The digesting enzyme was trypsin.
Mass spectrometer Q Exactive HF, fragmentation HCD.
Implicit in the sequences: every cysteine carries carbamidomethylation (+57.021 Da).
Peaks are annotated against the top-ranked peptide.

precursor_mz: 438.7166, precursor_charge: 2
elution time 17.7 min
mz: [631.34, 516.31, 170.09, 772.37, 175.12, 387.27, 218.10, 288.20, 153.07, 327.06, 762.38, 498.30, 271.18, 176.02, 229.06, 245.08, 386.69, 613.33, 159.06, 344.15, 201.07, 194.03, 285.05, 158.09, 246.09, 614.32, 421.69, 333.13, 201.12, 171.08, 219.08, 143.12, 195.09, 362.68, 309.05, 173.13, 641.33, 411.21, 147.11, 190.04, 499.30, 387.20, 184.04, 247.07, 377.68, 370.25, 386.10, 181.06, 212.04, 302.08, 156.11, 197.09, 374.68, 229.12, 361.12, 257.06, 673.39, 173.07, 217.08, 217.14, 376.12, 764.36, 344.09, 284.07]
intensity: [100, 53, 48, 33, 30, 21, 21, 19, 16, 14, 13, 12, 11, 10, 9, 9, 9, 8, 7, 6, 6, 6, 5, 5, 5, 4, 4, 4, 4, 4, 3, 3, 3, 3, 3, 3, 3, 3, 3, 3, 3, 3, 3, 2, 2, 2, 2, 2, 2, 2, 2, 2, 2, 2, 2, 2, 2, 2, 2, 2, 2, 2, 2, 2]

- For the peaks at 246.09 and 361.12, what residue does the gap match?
  The gap is 115.03, which matches aspartate (D), residue mass 115.03.

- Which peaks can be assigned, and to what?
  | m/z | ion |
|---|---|
| 158.09 | y1-NH3 |
| 175.12 | y1 |
| 217.08 | internal DE-CO |
| 218.10 | a2 |
| 219.08 | internal MD-CO |
| 229.06 | b2-NH3 |
| 245.08 | internal DE |
| 246.09 | b2 |
| 247.07 | internal MD |
| 271.18 | y2-NH3 |
| 288.20 | y2 |
| 344.09 | b3-NH3 |
| 344.15 | internal DEV |
| 361.12 | b3 |
| 370.25 | y3-NH3 |
| 376.12 | internal MDE |
| 387.27 | y3 |
| 498.30 | y4-H2O |
| 516.31 | y4 |
| 613.33 | y5-H2O |
| 614.32 | y5-NH3 |
| 631.34 | y5 |
| 762.38 | y6 |

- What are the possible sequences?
  NMDEVLR - 99%

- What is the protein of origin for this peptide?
  1-Cys peroxiredoxin PER1 (PER1, O04005), residues 146 to 152 (not unique: other genes encoding it, 1).

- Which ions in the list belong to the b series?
  b2 and b3.

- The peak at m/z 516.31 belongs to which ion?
  mz=516.31; ion=y4; description=the last 4 residues (EVLR), charge 1+

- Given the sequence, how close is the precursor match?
  We calculate m/z 438.7158, so the error is +1.8 ppm.